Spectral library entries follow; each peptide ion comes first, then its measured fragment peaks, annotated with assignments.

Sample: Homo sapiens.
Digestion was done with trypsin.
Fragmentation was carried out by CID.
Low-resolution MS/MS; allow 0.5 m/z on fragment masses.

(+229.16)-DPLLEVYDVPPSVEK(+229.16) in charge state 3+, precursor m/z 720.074
mz = 443.44 | height = 100 | ion = y6^2+
mz = 637.69 | height = 39 | ion = b9^2+
mz = 1274.88 | height = 33
mz = 885.38 | height = 31 | ion = y6
mz = 886.35 | height = 22 | ion = y6 isotope
mz = 449.08 | height = 16 | ion = b6^2+
mz = 1273.62 | height = 13 | ion = b9
mz = 588.02 | height = 12 | ion = b8^2+
mz = 505.21 | height = 9 | ion = y2
mz = 702.30 | height = 8
mz = 711.37 | height = 8
mz = 703.34 | height = 7
mz = 530.43 | height = 7 | ion = b7^2+
mz = 376.29 | height = 7 | ion = y1
mz = 708.81 | height = 7
mz = 887.33 | height = 4
mz = 621.29 | height = 4
mz = 788.26 | height = 4 | ion = y5
mz = 523.31 | height = 4
mz = 797.25 | height = 4 | ion = b5
mz = 623.59 | height = 4
mz = 672.20 | height = 4
mz = 678.34 | height = 4
mz = 394.79 | height = 4
mz = 1175.44 | height = 4
mz = 444.38 | height = 4
mz = 811.23 | height = 3
mz = 378.20 | height = 3
mz = 673.42 | height = 3
mz = 692.28 | height = 3
mz = 691.22 | height = 3 | ion = y4
mz = 668.20 | height = 3 | ion = b4
mz = 607.16 | height = 3
mz = 896.35 | height = 3 | ion = b6
mz = 789.26 | height = 3 | ion = y5 isotope
mz = 706.89 | height = 3
mz = 798.33 | height = 3 | ion = b5 isotope
mz = 555.23 | height = 3 | ion = b3
mz = 897.41 | height = 3
mz = 1174.47 | height = 3 | ion = b8
mz = 628.14 | height = 2
mz = 493.06 | height = 2
mz = 810.27 | height = 2
mz = 595.40 | height = 2
mz = 377.27 | height = 2 | ion = y1 isotope
mz = 605.19 | height = 2
mz = 803.37 | height = 2
mz = 506.32 | height = 2 | ion = y2 isotope
mz = 604.14 | height = 2 | ion = y3
mz = 819.00 | height = 2
mz = 969.52 | height = 2
mz = 679.72 | height = 2
mz = 363.13 | height = 2
mz = 632.16 | height = 2
mz = 686.20 | height = 2
mz = 477.11 | height = 2
mz = 434.36 | height = 2
mz = 841.23 | height = 2
mz = 685.39 | height = 2
mz = 704.37 | height = 2
mz = 690.43 | height = 2
mz = 676.05 | height = 2
mz = 804.36 | height = 2
mz = 919.40 | height = 2
Confidence: firm

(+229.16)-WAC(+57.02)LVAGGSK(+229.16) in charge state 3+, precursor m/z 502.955
mz = 465.87 | height = 100 | ion = b6^2+
mz = 430.36 | height = 84 | ion = b5^2+
mz = 494.28 | height = 69 | ion = b7^2+
mz = 577.22 | height = 52 | ion = y4
mz = 376.18 | height = 38 | ion = y1
mz = 566.39 | height = 34 | ion = b9^2+
mz = 520.25 | height = 34 | ion = y3
mz = 559.18 | height = 25 | ion = y4-H2O
mz = 760.47 | height = 25 | ion = b4
mz = 522.80 | height = 23 | ion = b8^2+
mz = 280.98 | height = 21
mz = 648.24 | height = 21 | ion = y5
mz = 463.25 | height = 18 | ion = y2
mz = 630.27 | height = 16
mz = 859.34 | height = 16 | ion = b5
mz = 380.81 | height = 16 | ion = b4^2+
mz = 315.87 | height = 15
mz = 324.76 | height = 15 | ion = y5^2+
mz = 378.20 | height = 14
mz = 485.27 | height = 11 | ion = b7-H2O^2+
mz = 491.08 | height = 11
mz = 415.05 | height = 11
mz = 486.32 | height = 9
mz = 578.27 | height = 8 | ion = y4 isotope
mz = 552.46 | height = 7
mz = 416.30 | height = 6 | ion = b1
mz = 860.36 | height = 6
mz = 497.03 | height = 6
mz = 489.27 | height = 6
mz = 521.25 | height = 5 | ion = y3 isotope
mz = 377.22 | height = 5 | ion = y1 isotope
mz = 280.18 | height = 5
mz = 464.22 | height = 5 | ion = y2 isotope
mz = 477.40 | height = 4
mz = 560.27 | height = 4
mz = 631.38 | height = 4
mz = 465.19 | height = 4
mz = 459.24 | height = 4 | ion = a2
mz = 374.51 | height = 4
mz = 480.35 | height = 4
mz = 177.06 | height = 4
mz = 811.33 | height = 4
mz = 251.79 | height = 4
mz = 335.31 | height = 4
mz = 474.22 | height = 3
mz = 647.12 | height = 3
mz = 471.36 | height = 3
mz = 443.26 | height = 3
mz = 557.75 | height = 3
mz = 365.21 | height = 3
mz = 649.38 | height = 3 | ion = y5 isotope
mz = 221.06 | height = 3
mz = 428.34 | height = 3
mz = 194.10 | height = 3
mz = 930.37 | height = 3 | ion = b6
mz = 475.25 | height = 3
mz = 306.84 | height = 2
mz = 411.40 | height = 2
mz = 455.32 | height = 2
mz = 309.19 | height = 2
mz = 508.47 | height = 2
mz = 458.11 | height = 2
mz = 629.42 | height = 2
mz = 467.63 | height = 2
Confidence: firm